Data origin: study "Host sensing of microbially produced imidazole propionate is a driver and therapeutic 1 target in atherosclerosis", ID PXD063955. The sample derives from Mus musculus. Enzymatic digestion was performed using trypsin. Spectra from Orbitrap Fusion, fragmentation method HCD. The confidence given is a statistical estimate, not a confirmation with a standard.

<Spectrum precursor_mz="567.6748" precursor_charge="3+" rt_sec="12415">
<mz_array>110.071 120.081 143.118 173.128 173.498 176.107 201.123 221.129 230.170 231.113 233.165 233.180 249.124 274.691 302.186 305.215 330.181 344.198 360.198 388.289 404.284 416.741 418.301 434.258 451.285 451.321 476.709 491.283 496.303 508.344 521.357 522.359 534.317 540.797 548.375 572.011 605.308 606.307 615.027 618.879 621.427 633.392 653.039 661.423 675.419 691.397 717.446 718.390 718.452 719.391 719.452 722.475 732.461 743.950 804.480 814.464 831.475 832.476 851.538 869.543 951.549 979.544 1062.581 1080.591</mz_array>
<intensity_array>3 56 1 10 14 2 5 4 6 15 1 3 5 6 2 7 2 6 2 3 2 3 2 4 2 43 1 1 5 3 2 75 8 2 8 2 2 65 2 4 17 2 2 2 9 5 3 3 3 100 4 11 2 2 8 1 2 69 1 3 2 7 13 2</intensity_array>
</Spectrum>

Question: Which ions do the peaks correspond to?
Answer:
* 451.321 = y1
* 522.359 = y2
* 621.427 = y3
* 722.475 = y4
* 869.543 = y5
* 434.258 = b1
* 491.283 = b2
* 606.307 = b3
* 719.391 = b4
* 832.476 = b5
* 979.544 = b6
* 1080.591 = b7
* 851.538 = y5-H2O
* 814.464 = b5-H2O
* 1062.581 = b7-H2O
* 691.397 = a4
* 804.480 = a5
* 951.549 = a6
* 173.128 = internal-TV-CO
* 201.123 = internal-TV
* 221.129 = internal-FT-CO
* 231.113 = internal-FT-H2O
* 249.124 = internal-FT
* 120.081 = F immonium
* 305.215 = tag ion

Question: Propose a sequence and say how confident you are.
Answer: [TMTpro]-EGDLLFTVAK[TMTpro]
Estimated confidence: 0.99